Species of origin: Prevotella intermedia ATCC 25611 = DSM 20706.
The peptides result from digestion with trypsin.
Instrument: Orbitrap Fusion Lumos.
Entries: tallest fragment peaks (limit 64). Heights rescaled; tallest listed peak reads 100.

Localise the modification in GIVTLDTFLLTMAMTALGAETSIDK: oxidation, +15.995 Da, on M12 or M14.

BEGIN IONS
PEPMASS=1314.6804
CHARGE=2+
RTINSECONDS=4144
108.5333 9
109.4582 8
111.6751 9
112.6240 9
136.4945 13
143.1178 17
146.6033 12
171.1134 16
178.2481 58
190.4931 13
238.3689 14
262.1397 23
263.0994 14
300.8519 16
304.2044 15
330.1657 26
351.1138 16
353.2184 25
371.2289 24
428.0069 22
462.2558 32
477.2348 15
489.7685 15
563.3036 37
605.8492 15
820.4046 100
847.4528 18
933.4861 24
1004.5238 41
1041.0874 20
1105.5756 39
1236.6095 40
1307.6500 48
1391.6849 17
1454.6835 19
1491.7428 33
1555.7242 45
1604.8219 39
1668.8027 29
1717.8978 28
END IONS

Supporting ion data: y12 at 1236.6095 and y13 at 1307.6500. Fit: M12, not M14. It sits on M12: GIVTLDTFLLTM[+15.9949]AMTALGAETSIDK.

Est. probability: 99%
Assigned peaks:
262.1397: y2
462.2558: y4
563.3036: y5
820.4046: y8
933.4861: y9
1004.5238: y10
1105.5756: y11
1236.6095: y12
1307.6500: y13
1454.6835: y14
1555.7242: y15
1668.8027: y16
171.1134: b2
371.2289: b4
847.4528: b8
1491.7428: y15-CH4SO
1604.8219: y16-CH4SO
1717.8978: y17-CH4SO
353.2184: b4-H2O
143.1178: a2
330.1657: TLD internal
477.2348: LDTF internal